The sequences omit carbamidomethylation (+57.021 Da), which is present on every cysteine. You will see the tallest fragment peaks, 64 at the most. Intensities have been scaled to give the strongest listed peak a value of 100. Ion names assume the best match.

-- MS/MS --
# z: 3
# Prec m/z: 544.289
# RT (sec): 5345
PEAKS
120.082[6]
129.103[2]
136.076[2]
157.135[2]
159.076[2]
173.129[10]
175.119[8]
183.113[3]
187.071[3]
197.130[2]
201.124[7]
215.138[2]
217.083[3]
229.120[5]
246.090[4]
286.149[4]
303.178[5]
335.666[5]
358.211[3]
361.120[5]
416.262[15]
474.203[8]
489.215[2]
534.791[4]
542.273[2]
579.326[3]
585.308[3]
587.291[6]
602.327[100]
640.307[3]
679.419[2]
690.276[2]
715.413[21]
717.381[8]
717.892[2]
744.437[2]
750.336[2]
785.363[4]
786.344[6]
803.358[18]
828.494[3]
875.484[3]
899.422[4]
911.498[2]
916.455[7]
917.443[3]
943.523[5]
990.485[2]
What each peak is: 159.076 -> int. GE-CO, 175.119 -> y1, 187.071 -> int. GE, 197.130 -> int. LT-H2O, 201.124 -> a2, 215.138 -> int. LT, 217.083 -> int. TD, 229.120 -> b2, 246.090 -> int. MN, 286.149 -> y2-NH3, 303.178 -> y2, 358.211 -> y6^2+, 361.120 -> int. DMN, 416.262 -> y3, 474.203 -> b4, 579.326 -> y10^2+, 585.308 -> y5-NH3, 587.291 -> b5, 602.327 -> y5, 715.413 -> y6, 785.363 -> b7-H2O, 786.344 -> b7-NH3, 803.358 -> b7, 828.494 -> y7, 899.422 -> b8-NH3, 916.455 -> b8, 943.523 -> y8
Peptide: IDMNLTDLLGELQR
Certainty: 0.99
Close rivals: none found
PTMs: none | Formula: C69H119N19O24S | Calculated monoisotopic mass: 1629.8396 Da | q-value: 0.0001 | Neutral mass: 1629.845 Da | Stretches of unproven order: I1-D2, M3-N4, G10-E11

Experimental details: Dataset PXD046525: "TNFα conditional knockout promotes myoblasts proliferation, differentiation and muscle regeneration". Organism of origin: Mus musculus. Experimental condition: material: primary myoblasts; genotype: floxed control (Tnf flox); time: 2 days differentiation; extract: cytoplasmic protein fraction. Digested with trypsin. Fragmentation: HCD; instrument: Orbitrap Exploris 480.